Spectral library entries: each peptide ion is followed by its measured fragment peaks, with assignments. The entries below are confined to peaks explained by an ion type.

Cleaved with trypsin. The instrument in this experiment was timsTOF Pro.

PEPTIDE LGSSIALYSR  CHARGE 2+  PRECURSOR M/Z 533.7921
258.142 4 b3
327.163 8 b4-H2O
408.183 10 y3-NH3
425.214 7 y3
511.281 5 b6-H2O
521.270 4 y4-NH3
538.295 19 y4
609.329 100 y5
722.411 35 y6
809.444 43 y7
896.480 9 y8
953.496 60 y9
Probability: 99%